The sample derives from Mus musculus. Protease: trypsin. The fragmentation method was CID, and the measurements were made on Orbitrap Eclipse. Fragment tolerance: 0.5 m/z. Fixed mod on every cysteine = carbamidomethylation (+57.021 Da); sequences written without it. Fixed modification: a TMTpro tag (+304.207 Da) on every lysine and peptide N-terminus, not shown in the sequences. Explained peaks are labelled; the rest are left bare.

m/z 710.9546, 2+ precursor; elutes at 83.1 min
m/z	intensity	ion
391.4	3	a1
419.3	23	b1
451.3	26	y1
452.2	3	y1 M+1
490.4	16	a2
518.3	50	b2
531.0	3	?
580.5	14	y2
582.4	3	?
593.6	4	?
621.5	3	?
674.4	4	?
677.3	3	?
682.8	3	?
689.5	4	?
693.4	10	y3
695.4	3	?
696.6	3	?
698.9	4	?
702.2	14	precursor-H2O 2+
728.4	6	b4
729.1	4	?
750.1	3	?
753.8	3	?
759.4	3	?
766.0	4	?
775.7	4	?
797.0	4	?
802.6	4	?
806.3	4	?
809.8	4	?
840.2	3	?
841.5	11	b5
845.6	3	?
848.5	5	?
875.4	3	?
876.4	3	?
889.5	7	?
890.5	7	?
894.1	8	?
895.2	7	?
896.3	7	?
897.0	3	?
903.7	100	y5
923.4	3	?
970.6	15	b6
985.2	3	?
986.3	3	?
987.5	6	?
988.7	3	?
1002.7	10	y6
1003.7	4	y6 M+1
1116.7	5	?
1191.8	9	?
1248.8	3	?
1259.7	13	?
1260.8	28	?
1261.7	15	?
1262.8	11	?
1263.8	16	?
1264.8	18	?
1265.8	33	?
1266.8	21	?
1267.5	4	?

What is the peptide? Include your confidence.
NVPLLEK
Probability correct: 0.99

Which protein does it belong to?
Hydroxylysine kinase (Hykk, Q5U5V2), residues 183 to 189.

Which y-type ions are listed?
y1, y2, y3, y5 and y6.

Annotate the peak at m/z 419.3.
What appears at m/z 419.3 is b1, namely the first residue (N), charge 1+.